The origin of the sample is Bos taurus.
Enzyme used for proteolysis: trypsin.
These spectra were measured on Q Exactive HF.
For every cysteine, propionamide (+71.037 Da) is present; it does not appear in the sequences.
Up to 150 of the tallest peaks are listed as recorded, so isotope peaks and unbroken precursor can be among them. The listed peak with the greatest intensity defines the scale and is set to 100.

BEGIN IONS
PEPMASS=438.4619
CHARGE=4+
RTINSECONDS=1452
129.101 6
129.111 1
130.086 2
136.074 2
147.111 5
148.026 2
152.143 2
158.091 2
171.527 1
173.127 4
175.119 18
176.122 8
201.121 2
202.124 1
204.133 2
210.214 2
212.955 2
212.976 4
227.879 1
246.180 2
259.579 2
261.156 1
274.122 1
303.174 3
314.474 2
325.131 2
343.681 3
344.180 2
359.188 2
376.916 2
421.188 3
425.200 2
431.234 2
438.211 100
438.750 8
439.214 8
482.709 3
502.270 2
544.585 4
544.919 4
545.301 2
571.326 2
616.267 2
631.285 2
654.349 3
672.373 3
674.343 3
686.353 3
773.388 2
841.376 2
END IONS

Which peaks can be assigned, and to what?
129.111 is imm R | 158.091 is y1-NH3 | 175.119 is y1 | 303.174 is y2 | 343.681 is y6++ | 344.180 is y6++ isotope | 421.188 is b7++ | 431.234 is y3 | 502.270 is y4 | 616.267 is b11-H2O++ | 686.353 is y6 | 773.388 is y7 | 841.376 is b7

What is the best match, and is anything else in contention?
TSDRFSFHSPSAQQR
Match confidence: high
Close rivals: none found

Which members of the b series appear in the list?
b7.